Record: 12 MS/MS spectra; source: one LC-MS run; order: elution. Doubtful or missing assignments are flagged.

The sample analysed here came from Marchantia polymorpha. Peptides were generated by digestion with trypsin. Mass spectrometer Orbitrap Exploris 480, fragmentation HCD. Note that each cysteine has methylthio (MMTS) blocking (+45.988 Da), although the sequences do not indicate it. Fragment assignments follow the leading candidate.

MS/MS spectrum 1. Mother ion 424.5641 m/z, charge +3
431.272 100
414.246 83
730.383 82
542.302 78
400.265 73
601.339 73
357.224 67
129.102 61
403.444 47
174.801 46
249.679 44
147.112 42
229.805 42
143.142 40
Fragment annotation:
147.112  y1
400.265  y3
601.339  y5
730.383  y6
357.224  b3
414.246  b4
542.302  b5
129.102  y1-H2O
Match: RSLGQESNRPK - probable

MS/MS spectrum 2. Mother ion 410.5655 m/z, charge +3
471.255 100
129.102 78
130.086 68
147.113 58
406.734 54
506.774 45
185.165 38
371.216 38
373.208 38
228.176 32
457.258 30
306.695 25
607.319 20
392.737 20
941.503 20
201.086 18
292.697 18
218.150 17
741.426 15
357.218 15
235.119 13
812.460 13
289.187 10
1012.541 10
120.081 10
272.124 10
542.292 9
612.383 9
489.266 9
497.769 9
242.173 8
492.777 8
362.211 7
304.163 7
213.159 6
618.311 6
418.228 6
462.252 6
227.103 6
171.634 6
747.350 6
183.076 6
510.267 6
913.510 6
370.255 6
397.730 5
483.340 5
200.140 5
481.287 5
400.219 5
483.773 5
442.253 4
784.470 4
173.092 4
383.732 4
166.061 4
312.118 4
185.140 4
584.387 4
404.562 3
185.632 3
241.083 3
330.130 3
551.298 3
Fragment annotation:
147.113  y1
218.150  y2
289.187  y3
418.228  y4
812.460  b7
406.734  b7²⁺
941.503  b8
471.255  b8²⁺
1012.541  b9
506.774  b9²⁺
542.292  b10²⁺
129.102  y1-H2O
130.086  y1-NH3
200.140  y2-H2O
400.219  y4-H2O
397.730  b7-H2O²⁺
462.252  b8-H2O²⁺
497.769  b9-H2O²⁺
784.470  a7
913.510  a8
404.562  precursor-H2O³⁺
173.092  int. EA-CO
183.076  int. EA-H2O
201.086  int. EA
272.124  int. EAA
Match: QNSLQLKEAAK - outside chance or AVQGKTNLAEAK - outside chance
More than one sequence is compatible with the scan.

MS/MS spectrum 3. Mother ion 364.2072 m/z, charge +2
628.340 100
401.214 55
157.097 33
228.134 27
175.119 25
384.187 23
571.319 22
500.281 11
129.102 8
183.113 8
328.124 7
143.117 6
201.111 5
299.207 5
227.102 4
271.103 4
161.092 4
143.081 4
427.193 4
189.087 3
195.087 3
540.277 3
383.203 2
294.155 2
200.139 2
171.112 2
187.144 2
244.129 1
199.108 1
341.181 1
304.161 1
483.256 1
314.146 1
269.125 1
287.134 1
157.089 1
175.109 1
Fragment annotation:
175.119  y1
304.161  y2
401.214  y3
571.319  y5
628.340  y6
157.097  b2
287.134  y2-NH3
383.203  y3-H2O
384.187  y3-NH3
129.102  a2
143.117  int. GI-CO
171.112  int. GI
199.108  int. PE-CO
227.102  int. PE
228.134  int. GIG
Match: VGIGPER - outside chance or VGIPGER - outside chance
These differ by one swap of neighbours.

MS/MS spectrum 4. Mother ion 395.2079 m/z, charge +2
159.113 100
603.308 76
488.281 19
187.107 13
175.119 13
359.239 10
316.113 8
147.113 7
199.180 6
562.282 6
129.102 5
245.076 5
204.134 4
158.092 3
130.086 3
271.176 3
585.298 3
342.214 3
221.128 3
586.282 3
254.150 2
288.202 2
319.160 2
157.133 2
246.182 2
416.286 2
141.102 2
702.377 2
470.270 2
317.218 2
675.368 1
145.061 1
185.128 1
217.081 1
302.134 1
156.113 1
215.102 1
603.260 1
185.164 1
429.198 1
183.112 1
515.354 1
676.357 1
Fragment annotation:
147.113  y1
246.182  y2
488.281  y4
603.308  y5
702.377  y6
187.107  b2
302.134  b3
129.102  y1-H2O
130.086  y1-NH3
470.270  y4-H2O
585.298  y5-H2O
586.282  y5-NH3
159.113  a2
215.102  int. VD
Match: SVDNQVK - favoured

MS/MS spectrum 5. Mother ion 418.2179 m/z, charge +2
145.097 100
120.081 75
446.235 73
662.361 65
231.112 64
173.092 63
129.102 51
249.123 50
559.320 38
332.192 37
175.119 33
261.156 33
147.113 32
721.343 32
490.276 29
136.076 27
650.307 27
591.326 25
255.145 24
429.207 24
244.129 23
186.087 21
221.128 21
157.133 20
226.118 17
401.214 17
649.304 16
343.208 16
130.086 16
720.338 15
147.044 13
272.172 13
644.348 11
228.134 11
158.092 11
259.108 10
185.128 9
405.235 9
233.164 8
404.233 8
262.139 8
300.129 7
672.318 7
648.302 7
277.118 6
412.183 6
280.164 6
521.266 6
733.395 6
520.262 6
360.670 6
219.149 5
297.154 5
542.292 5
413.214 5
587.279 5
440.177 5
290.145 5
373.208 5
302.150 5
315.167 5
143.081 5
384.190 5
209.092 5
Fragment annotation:
147.113  y1
261.156  y2
332.192  y3
446.235  y4
559.320  y5
280.164  y5²⁺
277.118  b2
129.102  y1-H2O
130.086  y1-NH3
244.129  y2-NH3
315.167  y3-NH3
429.207  y4-NH3
542.292  y5-NH3
259.108  b2-H2O
249.123  a2
300.129  int. NAN
413.214  int. INAN
120.081  F immonium
Match: EFINANK - probable

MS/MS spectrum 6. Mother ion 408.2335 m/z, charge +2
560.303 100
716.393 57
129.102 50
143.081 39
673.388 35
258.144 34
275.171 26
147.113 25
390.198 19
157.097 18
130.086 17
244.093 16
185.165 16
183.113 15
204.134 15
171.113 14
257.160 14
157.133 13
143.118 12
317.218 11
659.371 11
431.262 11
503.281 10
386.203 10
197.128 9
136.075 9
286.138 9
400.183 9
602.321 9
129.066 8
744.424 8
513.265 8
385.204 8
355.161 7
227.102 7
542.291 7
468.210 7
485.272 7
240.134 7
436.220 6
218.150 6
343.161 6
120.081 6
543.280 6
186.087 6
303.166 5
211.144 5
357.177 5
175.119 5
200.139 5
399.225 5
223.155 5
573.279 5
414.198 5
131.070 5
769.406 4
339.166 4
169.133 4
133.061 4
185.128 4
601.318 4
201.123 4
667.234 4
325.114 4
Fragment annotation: nothing assigned
Match: no confident match

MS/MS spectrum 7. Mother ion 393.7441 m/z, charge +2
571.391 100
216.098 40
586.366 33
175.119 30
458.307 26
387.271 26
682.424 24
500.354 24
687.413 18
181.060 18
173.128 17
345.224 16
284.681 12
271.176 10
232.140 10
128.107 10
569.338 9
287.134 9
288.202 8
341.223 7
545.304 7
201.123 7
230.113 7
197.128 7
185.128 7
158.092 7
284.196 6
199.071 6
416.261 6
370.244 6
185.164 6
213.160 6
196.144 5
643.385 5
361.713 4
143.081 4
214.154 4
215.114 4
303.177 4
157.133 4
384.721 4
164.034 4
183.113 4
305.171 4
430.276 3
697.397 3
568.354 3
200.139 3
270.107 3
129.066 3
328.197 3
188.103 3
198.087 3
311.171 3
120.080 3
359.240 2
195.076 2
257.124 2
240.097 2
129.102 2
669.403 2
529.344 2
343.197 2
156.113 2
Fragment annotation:
175.119  y1
288.202  y2
387.271  y3
500.354  y4
571.391  y5
216.098  b2
287.134  b3
158.092  y1-NH3
271.176  y2-NH3
370.244  y3-NH3
682.424  y6-NH3
198.087  b2-H2O
199.071  b2-NH3
270.107  b3-NH3
188.103  a2
157.133  int. AI-CO
185.128  int. AI
185.164  int. IV-CO
213.160  int. IV
284.196  int. AIV
Match: SQAIVLR - probable
Probably co-isolated: VTQILGR, charge 2, m/z 393.75; its peaks: b2 201.123, y2 232.140, y3 345.224, y4 458.307, y5 586.366, y6 687.413

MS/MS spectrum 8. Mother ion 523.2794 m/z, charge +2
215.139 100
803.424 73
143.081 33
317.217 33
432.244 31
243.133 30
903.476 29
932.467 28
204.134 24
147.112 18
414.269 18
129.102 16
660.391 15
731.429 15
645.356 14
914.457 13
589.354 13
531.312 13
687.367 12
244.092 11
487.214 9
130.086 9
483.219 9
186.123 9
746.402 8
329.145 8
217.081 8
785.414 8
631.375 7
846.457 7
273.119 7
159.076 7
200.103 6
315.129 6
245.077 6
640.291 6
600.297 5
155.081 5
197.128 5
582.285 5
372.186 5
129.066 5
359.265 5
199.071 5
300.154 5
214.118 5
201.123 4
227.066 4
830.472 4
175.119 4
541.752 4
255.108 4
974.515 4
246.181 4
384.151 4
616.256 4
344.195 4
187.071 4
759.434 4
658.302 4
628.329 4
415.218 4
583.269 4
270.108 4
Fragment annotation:
147.112  y1
246.181  y2
359.265  y3
589.354  y5
660.391  y6
731.429  y7
846.457  y8
903.476  y9
974.515  y10
143.081  b2
200.103  b3
315.129  b4
129.102  y1-H2O
130.086  y1-NH3
415.218  y8-NH3²⁺
244.092  int. AGD
Match: AAGDAATELVK - secure
Probably co-isolated: LEGTNVDLGK, charge 2, m/z 523.28; its peaks: y2 204.134, b2 243.133, b3 300.154, y3 317.217, y4 432.244, y5 531.312, y6 645.356, y7 746.402, y8 803.424, y9 932.467

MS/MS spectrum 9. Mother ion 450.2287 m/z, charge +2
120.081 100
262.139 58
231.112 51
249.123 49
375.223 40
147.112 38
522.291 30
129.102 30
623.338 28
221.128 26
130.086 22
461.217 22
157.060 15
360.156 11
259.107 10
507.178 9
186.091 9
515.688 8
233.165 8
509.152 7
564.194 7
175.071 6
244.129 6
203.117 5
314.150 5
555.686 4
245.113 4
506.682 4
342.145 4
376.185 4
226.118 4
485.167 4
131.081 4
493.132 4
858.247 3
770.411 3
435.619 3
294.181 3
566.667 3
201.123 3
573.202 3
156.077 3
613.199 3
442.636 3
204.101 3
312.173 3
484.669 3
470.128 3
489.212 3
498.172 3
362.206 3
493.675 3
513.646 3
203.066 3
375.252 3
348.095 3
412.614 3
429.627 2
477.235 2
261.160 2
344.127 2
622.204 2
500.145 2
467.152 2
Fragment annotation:
147.112  y1
262.139  y2
375.223  y3
522.291  y4
623.338  y5
312.173  y5²⁺
770.411  y6
129.102  y1-H2O
130.086  y1-NH3
244.129  y2-H2O
245.113  y2-NH3
259.107  b2-H2O
360.156  b3-H2O
249.123  a2
233.165  int. FL-CO
261.160  int. FL
362.206  int. TFL
376.185  int. FLD
477.235  int. TFLD
120.081  F immonium
Match: EFTFLDK - secure

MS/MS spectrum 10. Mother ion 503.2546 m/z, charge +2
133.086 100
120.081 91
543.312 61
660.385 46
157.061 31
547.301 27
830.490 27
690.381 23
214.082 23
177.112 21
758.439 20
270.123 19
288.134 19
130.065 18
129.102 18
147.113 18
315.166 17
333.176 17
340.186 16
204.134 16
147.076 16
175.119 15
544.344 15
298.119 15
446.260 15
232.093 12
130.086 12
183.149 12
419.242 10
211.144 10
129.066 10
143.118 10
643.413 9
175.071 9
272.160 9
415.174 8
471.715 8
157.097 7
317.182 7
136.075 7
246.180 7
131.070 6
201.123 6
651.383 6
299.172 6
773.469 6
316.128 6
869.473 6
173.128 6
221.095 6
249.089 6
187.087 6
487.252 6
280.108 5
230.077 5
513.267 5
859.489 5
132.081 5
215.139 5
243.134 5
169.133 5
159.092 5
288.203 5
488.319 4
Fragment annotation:
147.113  y1
204.134  y2
333.176  y3
446.260  y4
543.312  y5
272.160  y5²⁺
690.381  y6
316.128  b2
129.102  y1-H2O
130.086  y1-NH3
315.166  y3-H2O
298.119  b2-H2O
288.134  a2
340.186  int. PLE
487.252  int. FPLE
120.081  F immonium
159.092  W immonium
Match: EWFPLEGK - probable

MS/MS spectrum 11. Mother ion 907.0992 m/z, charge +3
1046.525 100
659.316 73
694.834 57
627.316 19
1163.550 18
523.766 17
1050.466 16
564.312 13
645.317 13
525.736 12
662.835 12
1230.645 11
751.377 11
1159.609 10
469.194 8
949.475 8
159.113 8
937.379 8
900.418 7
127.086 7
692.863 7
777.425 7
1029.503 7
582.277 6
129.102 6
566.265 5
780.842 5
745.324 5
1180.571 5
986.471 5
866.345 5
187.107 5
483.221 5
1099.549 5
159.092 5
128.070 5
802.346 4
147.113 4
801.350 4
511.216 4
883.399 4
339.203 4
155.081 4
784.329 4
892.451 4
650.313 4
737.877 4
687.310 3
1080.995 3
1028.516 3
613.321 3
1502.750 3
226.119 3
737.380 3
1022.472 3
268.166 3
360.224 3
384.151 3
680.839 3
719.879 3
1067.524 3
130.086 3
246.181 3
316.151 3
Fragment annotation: nothing assigned
Match: unidentified

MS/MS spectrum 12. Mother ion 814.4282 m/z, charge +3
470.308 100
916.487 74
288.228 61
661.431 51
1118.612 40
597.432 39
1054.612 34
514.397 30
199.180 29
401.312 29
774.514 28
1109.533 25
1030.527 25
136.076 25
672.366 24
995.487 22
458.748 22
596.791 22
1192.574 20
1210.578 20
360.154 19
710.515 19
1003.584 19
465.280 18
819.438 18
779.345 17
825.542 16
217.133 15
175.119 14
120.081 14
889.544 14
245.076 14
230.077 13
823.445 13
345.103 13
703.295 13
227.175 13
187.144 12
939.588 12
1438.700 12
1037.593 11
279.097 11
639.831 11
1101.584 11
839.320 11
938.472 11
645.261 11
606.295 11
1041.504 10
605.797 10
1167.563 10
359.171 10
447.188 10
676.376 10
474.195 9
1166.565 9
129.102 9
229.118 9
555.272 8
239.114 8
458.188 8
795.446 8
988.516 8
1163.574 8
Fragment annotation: nothing assigned
Match: no peptide assigned
Several fragments fit a peptide of similar m/z: YDSNPFDVEDEVNPFSDPVVR, charge 3, m/z 814.03; its peaks: y1 175.119, b2 279.097, y4 470.308, y6 672.366, y7 819.438, b7 839.320, y8 916.487, y9 1030.527